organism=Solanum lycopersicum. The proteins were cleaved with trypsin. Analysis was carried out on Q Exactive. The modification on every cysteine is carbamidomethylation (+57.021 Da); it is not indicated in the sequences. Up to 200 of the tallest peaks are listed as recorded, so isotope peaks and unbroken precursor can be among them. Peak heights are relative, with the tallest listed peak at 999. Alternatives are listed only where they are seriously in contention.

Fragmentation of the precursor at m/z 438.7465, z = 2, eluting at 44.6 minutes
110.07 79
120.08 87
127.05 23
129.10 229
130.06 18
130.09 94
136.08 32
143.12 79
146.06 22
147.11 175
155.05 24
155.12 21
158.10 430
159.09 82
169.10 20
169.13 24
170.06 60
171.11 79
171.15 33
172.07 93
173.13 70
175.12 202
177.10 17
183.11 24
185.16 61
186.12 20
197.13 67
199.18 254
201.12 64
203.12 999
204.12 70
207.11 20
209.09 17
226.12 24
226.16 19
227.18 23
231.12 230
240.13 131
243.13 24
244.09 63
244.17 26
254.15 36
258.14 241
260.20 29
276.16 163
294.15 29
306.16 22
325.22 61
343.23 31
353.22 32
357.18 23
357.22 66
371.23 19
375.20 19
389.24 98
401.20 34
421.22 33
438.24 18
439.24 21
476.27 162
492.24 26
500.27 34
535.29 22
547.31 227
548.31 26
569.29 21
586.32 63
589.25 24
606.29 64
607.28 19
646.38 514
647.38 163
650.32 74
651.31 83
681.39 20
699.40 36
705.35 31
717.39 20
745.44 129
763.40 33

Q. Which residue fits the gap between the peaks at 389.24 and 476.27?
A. The match is serine (S): gap 87.03, residue mass 87.03.

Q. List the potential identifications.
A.
- MVVASLEK (firm)

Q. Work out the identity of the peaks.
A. [(129.10, "y1-18"), (130.09, "y1-17"), (143.12, "int VA-28"), (147.11, "y1"), (171.11, "int VA"), (173.13, "int SL-28"), (183.11, "int SL-18"), (201.12, "int SL"), (203.12, "a2"), (204.12, "a2 isotope"), (231.12, "b2"), (243.13, "int LE"), (258.14, "y2-18"), (276.16, "y2"), (371.23, "y3-18"), (389.24, "y3"), (401.20, "int ASLE"), (476.27, "y4"), (547.31, "y5"), (548.31, "y5 isotope"), (646.38, "y6"), (647.38, "y6 isotope"), (745.44, "y7")]

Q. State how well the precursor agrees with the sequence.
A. The expected m/z is 438.7466, making the error -0.2 ppm.

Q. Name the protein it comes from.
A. Calcineurin-like phosphoesterase domain-containing protein (LOC101259706, A0A3Q7IZK1), residues 335 to 342.

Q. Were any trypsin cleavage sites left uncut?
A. Missed sites: 0.